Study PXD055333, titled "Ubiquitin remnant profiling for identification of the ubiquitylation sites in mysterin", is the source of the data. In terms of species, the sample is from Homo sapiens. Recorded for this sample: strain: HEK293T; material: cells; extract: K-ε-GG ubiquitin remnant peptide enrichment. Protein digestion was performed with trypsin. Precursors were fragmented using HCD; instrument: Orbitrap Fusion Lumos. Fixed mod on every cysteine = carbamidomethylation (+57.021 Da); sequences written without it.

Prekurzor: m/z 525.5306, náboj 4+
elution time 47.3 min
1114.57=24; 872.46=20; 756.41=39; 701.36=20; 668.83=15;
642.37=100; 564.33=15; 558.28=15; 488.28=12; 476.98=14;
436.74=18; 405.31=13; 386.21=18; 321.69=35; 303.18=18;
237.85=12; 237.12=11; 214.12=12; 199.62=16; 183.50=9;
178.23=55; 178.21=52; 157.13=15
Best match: KHGLTYATIDGSVNPK(+114.04)QR
How sure: strong
Chemical formula: C90H147N29O29; Calculated monoisotopic mass: 2098.0919 Da; Cleavages seen: 6 of 17; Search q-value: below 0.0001; Species: Homo sapiens; Observed mass: 2098.093 Da; Order not shown by the fragments: K1-A7, D10-V13, P15-K16, Q17-R18
Interpreted peaks: {"y2 +QR": 303.18, "y4 +PK(+114.04)": 642.37, "y4²⁺": 321.69, "y5 +N": 756.41, "y9": 1114.57, "b7²⁺": 386.21, "b8 +T": 872.46, "b8²⁺": 436.74, "int(VN)": 214.12}